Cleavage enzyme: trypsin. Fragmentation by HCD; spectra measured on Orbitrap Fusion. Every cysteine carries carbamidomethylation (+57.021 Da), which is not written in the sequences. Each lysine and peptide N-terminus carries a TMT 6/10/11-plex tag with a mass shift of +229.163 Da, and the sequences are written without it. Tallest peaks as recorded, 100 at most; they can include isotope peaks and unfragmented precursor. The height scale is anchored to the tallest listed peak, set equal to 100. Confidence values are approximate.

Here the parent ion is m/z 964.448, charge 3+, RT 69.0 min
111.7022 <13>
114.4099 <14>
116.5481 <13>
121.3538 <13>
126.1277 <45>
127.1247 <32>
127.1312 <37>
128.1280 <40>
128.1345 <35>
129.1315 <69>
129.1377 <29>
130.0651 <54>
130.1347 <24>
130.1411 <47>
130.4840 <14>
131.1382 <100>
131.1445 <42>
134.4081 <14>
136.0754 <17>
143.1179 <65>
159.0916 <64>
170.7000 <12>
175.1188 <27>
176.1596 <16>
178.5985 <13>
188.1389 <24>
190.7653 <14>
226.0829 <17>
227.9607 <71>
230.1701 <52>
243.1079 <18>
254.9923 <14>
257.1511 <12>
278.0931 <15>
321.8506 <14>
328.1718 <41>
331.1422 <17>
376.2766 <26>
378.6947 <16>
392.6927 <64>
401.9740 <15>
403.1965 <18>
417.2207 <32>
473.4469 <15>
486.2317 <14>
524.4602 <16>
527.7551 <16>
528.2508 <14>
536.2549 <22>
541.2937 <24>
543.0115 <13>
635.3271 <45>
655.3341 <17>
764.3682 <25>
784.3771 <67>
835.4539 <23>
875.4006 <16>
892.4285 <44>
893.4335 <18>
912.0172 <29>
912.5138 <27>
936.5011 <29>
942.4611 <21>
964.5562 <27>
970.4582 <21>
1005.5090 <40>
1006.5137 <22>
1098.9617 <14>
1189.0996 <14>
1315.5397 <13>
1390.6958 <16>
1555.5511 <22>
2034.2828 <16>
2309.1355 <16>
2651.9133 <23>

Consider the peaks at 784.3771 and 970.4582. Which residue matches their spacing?
Subtraction gives 186.0811, which matches the residue mass of tryptophan (W) (186.0793).

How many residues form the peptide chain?
Length: 22 residues.

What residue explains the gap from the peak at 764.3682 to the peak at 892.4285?
The peaks are 128.0603 apart, matching glutamine (Q) with residue mass 128.0586.

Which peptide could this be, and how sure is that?
SSHNEWTWSGDNQQIQEAFNQR (confidence 99%)

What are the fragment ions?
y1 +R 175.1188 | y3 +NQ 417.2207 | y5 +AF 635.3271 | y6 +E 764.3682 | y7 +Q 892.4285 | y8 +I 1005.5090 | b3 +SSH 541.2937 | b4 +N 655.3341 | b4^2 328.1718 | b5 +E 784.3771 | b5^2 392.6927 | b6 +W 970.4582 | b7^2 +T 536.2549 | y7-17 875.4006 | a6 942.4611 | internal WSG 331.1422 | Imm-W 159.0916 | intact tag 230.1701 | reporter 126.1277 | reporter 127.1247 | reporter 127.1312 | reporter 128.1280 | reporter 128.1345 | reporter 129.1315 | reporter 129.1377 | reporter 130.1347 | reporter 130.1411 | reporter 131.1382 | reporter 131.1445 | y7 M+1 893.4335 | y8 M+1 1006.5137

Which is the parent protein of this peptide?
Open rectifier potassium channel protein 1 (Ork1, Q94526), residues 475 to 496.

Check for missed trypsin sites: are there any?
There are none.

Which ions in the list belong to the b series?
b3, b4, b5, b6 and b7.